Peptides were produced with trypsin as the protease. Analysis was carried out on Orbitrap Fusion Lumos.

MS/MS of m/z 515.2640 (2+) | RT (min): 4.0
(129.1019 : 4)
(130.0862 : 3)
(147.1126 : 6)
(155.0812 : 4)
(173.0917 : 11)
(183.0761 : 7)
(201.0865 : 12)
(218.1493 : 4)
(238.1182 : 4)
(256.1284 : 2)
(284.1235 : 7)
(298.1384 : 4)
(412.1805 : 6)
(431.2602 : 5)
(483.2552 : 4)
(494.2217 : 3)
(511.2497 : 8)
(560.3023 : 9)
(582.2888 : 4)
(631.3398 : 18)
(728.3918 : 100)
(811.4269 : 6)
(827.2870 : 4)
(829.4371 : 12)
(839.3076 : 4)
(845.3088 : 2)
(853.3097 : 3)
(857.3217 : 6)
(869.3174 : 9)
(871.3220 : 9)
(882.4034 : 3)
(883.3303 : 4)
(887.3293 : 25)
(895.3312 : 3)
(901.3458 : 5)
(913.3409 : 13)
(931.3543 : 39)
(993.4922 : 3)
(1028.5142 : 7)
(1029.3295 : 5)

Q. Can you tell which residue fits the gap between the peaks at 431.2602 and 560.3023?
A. Difference 129.0421, in line with glutamate (E) (residue mass 129.0426).

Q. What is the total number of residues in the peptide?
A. Peptide length = 10 residues.

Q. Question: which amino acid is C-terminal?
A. Residue: lysine (K).

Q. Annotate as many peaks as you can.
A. y1-H2O at 129.1019, y1-NH3 at 130.0862, y1 at 147.1126, a2 at 173.0917, b2-H2O at 183.0761, b2 at 201.0865, y2 at 218.1493, b3-H2O at 284.1235, internal PAE at 298.1384, internal PAEN at 412.1805, y4 at 431.2602, internal PAENV at 511.2497, y5 at 560.3023, internal PAENVA at 582.2888, y6 at 631.3398, y7 at 728.3918, y8-H2O at 811.4269, y8 at 829.4371

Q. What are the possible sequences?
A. EATPAENVAK (firm, 99%)